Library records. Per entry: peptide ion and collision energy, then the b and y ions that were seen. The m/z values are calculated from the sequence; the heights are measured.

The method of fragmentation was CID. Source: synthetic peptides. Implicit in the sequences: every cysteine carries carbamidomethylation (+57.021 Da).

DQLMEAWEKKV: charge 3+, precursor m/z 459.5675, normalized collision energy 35
244.093	12	b2+
357.177	3	b3+
374.276	1	y3+
380.721	5	y6++
445.243	9	y7++
510.763	21	y8++
567.305	100	y9++
630.308	1	b10++
631.334	1	y10++
689.398	2	y5+

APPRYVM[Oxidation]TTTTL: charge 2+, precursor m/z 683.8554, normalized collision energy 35
233.150	21	y2+
334.197	14	y3+
416.213	3	b7++
422.251	14	b4+
435.245	7	y4+
466.737	7	b8++
517.260	31	b9++
536.293	28	y5+
551.284	7	y9++
567.784	38	b10++
585.314	21	b5+
618.308	100	b11++
648.337	48	y11++
782.396	3	y7+
831.418	55	b7+
932.466	34	b8+
945.460	7	y8+
1033.514	69	b9+
1134.561	55	b10+
1198.614	28	y10+

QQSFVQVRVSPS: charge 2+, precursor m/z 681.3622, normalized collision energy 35
203.103	36	y2+
290.135	21	y3+
545.304	100	y5+
553.304	14	y10++
580.315	21	b10++
590.293	7	b5+
628.841	36	b11++
644.373	71	y6+
772.431	100	y7+
817.420	14	b7+
871.500	50	y8+
973.521	7	b8+
1018.568	14	y9+
1072.590	29	b9+
1105.600	43	y10+
1159.622	71	b10+

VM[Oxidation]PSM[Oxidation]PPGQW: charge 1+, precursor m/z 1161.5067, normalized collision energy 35
487.230	3	y4+
578.231	1	b5+
584.283	94	y5+
675.284	1	b6+
731.318	6	y6+
829.358	3	b8+
915.403	100	y8+
957.417	23	b9+
1062.438	1	y9+

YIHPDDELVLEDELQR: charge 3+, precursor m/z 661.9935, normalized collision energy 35
277.155	1	b2+
303.178	22	y2+
395.190	5	y6++
414.214	2	b3+
416.262	30	y3+
451.733	32	y7++
492.227	13	b8++
501.267	13	y8++
541.761	53	b9++
545.304	36	y4+
557.809	2	y9++
598.303	86	b10++
622.330	2	y10++
626.293	3	b5+
720.338	26	b12++
741.320	2	b6+
784.859	45	b13++
785.883	14	y13++
789.374	79	y6+
841.401	59	b14++
854.413	3	y14++
870.363	6	b7+
902.458	46	y7+
905.431	100	b15++
983.447	41	b8+
1001.526	3	y8+
1082.515	59	b9+
1195.599	8	b10+
1324.642	1	b11+

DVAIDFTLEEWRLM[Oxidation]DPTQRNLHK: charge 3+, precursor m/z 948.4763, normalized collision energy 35
286.140	10	b3+
399.224	4	b4+
497.283	81	y8++
511.299	1	y4+
514.251	3	b5+
628.314	3	y10++
661.319	4	b6+
667.400	3	y5+
684.856	4	y11++
738.362	3	b12++
762.367	7	b7+
762.907	7	y12++
795.458	7	y6+
855.946	40	y13++
868.422	3	b14++
875.451	7	b8+
896.506	6	y7+
920.468	29	y14++
925.935	6	b15++
984.989	17	y15++
993.559	32	y8+
1004.494	3	b9+
1024.985	4	b17++
1041.531	24	y16++
1092.055	35	y17++
1108.586	4	y9+
1133.536	15	b10+
1165.589	43	y18++
1167.065	28	b19++
1223.103	100	y19++
1224.087	76	b20++
1255.621	3	y10+
1279.645	33	y20++
1280.629	46	b21++
1315.163	32	y21++
1319.615	3	b11+
1349.158	19	b22++
1368.705	1	y11+
1475.717	1	b12+
1850.863	17	b15+

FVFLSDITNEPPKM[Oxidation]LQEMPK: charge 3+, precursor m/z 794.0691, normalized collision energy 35
247.144	4	b2+
394.213	5	b3+
507.297	3	b4+
594.329	1	b5+
607.817	12	y10++
672.339	2	y11++
709.356	3	b6+
729.360	5	y12++
779.884	10	y13++
822.440	2	b7+
836.426	4	y14++
893.939	14	y15++
923.487	2	b8+
937.455	48	y16++
938.979	12	b16++
993.997	23	y17++
1067.532	100	y18++
1069.021	30	b18++
1117.574	1	y9+
1166.573	3	b10+